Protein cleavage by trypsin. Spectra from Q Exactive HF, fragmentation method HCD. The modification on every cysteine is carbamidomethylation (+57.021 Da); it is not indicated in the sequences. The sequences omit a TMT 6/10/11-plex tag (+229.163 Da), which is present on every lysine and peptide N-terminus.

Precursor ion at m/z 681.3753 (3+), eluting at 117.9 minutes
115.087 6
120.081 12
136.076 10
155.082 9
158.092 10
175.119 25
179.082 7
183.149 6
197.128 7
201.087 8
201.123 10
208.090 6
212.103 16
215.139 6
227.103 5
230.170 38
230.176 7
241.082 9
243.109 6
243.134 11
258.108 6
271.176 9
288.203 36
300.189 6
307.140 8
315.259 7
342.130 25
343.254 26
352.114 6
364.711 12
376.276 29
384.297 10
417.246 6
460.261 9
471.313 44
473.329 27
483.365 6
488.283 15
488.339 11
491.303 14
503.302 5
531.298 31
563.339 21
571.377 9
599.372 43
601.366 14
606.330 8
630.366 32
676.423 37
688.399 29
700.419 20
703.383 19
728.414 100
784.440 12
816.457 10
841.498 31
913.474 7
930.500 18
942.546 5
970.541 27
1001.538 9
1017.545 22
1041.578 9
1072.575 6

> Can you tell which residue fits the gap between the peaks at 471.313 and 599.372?
They sit 128.059 apart, and that matches glutamine (Q) (residue mass 128.059).

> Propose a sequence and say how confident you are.
1. LQQELEAANQSLAELR (confidence 0.99)

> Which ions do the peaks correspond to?
175.119: y1 | 288.203: y2 | 417.246: y3 | 488.283: y4 | 601.366: y5 | 688.399: y6 | 816.457: y7 | 930.500: y8 | 1001.538: y9 | 1072.575: y10 | 343.254: b1 | 471.313: b2 | 599.372: b3 | 728.414: b4 | 841.498: b5 | 970.541: b6 | 1041.578: b7 | 158.092: y1-NH3 | 271.176: y2-NH3 | 913.474: y8-NH3 | 315.259: a1 | 571.377: a3 | 700.419: a4 | 942.546: a6 | 201.087: internal EA | 201.123: internal SL | 215.139: internal EL-CO | 243.109: internal NQ | 243.134: internal EL | 258.108: internal QE | 230.170: whole tag